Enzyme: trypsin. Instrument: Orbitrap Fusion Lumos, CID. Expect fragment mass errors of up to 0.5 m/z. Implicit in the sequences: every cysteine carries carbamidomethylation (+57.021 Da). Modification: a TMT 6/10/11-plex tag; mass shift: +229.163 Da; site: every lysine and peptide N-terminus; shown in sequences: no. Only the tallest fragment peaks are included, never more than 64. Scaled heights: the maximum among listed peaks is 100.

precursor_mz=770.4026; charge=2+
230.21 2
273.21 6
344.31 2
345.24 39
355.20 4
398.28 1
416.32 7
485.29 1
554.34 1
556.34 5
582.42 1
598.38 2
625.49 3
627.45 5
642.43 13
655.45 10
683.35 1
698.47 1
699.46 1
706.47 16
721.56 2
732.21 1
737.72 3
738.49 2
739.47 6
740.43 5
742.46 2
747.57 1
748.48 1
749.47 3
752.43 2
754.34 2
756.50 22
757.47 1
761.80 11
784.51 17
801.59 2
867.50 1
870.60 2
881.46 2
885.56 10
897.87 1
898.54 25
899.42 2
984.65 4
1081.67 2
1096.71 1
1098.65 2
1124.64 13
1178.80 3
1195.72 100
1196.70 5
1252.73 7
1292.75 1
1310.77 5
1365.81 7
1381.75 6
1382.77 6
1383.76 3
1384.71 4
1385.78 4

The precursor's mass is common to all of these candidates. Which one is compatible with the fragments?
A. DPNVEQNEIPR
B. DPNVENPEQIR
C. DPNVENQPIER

The answer is B, DPNVENPEQIR.

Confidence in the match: 99%
Ions assigned: [(1195.72, "y10"), (345.24, "b1"), (898.54, "b6"), (756.50, "y6"), (784.51, "b5"), (642.43, "y5"), (1124.64, "b8"), (761.80, "prec-H2O^2"), (885.56, "y7"), (655.45, "b4"), (1252.73, "b9"), (1365.81, "b10"), (416.32, "y3"), (739.47, "y6-NH3"), (1196.70, "y10 iso1"), (627.45, "a4"), (556.34, "b3"), (984.65, "y8"), (1178.80, "y10-NH3"), (625.49, "y5-NH3"), (899.42, "b6 iso1"), (757.47, "y6 iso1")]